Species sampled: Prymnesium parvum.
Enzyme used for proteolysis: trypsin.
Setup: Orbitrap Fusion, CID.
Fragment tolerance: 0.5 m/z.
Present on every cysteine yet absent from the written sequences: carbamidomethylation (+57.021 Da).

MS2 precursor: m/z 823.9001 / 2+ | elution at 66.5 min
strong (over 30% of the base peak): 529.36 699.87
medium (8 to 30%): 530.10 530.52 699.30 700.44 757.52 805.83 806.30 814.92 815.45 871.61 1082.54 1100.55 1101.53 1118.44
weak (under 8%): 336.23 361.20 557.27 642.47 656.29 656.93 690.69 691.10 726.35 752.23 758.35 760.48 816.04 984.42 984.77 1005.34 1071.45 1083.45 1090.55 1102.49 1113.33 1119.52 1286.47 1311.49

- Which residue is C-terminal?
  R, arginine.

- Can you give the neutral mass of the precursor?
  Neutral mass = 2 × (m/z − 1.00728) = 1645.786 Da.

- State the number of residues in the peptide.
  16 amino acid residues.

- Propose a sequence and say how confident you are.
  GSTSSNELNDLPASVR
Assignment confidence: very high, 99%

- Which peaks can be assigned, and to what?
  529.36 (y_5), 1118.44 (b_11), 871.61 (y_8), 1100.55 (b_11-18), 757.52 (y_7), 814.92 (precursor-18^2), 1119.52 (b_11+i), 361.20 (y_3), 984.42 (y_9), 557.27 (y_10^2), 1005.34 (b_10), 642.47 (y_6), 1090.55 (a_11), 1286.47 (b_13)

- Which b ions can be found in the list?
  b10, b11 and b13.